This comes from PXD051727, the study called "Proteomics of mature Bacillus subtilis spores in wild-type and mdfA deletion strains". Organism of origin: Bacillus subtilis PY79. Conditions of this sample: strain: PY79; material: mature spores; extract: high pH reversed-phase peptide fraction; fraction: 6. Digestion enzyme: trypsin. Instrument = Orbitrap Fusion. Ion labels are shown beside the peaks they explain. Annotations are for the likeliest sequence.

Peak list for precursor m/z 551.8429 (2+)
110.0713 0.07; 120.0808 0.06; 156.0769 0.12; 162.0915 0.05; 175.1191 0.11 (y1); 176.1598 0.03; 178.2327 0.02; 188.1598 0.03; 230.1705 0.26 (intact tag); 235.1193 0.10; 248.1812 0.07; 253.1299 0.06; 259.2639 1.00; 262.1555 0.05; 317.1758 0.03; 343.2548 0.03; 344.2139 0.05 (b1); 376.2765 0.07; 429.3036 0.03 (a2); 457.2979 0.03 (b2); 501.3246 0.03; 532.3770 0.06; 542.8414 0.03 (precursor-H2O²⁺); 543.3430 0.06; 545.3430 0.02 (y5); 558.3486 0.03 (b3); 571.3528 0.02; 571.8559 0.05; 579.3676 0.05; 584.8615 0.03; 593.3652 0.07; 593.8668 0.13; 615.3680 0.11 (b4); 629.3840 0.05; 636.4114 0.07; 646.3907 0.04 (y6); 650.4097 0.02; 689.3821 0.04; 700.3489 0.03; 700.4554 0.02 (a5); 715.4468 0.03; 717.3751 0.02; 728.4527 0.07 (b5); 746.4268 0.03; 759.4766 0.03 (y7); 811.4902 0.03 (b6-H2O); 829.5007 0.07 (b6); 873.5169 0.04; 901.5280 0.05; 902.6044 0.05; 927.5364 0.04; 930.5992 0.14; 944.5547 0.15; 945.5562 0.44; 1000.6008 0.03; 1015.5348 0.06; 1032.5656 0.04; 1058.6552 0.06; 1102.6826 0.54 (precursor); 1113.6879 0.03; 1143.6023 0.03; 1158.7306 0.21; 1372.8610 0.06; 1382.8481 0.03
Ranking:
* [TMT6plex]-NITGLTVR (0.90)
Mods: a TMT 6/10/11-plex tag on the N-terminus | Chemical formula: C45[13C]4H88N13[15N]O14 | Precursor error: +0.3 ppm | Share of listed intensity explained: 27% | Bond coverage: 7 of 7 | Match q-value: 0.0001 | From protein: Cytochrome c biogenesis protein ResB (resB, P35161) | Position in protein: 456-463